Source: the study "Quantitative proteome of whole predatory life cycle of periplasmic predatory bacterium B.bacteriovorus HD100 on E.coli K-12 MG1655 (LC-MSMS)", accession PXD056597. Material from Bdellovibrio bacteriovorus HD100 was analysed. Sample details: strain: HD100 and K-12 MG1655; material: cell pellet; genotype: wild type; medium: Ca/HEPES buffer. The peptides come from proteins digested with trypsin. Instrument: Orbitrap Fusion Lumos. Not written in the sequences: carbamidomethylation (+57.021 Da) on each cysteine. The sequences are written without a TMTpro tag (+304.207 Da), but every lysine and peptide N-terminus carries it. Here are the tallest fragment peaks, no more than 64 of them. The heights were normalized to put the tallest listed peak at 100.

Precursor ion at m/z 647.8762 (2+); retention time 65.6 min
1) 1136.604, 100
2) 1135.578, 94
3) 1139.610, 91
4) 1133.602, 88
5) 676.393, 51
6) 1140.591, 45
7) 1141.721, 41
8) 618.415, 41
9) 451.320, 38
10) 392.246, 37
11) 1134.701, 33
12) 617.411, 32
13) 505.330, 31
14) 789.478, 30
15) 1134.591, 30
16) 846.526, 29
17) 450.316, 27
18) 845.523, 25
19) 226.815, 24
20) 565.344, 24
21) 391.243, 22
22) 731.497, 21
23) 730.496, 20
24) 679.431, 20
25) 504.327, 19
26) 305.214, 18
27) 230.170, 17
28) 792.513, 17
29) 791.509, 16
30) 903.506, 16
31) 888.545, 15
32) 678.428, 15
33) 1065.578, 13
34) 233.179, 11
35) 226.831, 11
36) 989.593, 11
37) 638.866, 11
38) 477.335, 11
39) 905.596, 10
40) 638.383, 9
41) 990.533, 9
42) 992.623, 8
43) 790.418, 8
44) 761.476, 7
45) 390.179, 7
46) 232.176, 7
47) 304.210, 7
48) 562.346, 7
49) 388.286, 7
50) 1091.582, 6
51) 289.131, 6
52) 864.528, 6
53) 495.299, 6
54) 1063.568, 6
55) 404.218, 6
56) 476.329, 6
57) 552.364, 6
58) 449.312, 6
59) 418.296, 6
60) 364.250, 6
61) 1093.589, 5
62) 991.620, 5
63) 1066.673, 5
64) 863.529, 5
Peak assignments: y7 at 790.42; y8 +L at 903.51; b1 +S at 392.25; b2 +L at 505.33; b3 +G at 562.35; b4 +N at 676.39; b5 +I at 789.48; b6 +V at 888.55; b7 +T at 989.59; y2-17 at 289.13; y3-17 at 390.18; a1 at 364.25; a2 at 477.34; p-18^2 at 638.87; tag ion at 305.21
Best hit: SLGNIVTMR - 99%
Formula: C49[13C]7H100N14[15N]2O16S
Theoretical neutral mass: 1293.7399 Da
Precursor error: -1.6 ppm
Bonds covered: 7 of 8
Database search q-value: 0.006
Protein: Cysteine--tRNA ligase (cysS, Q6MKR7)
Observed mass: 1293.738 Da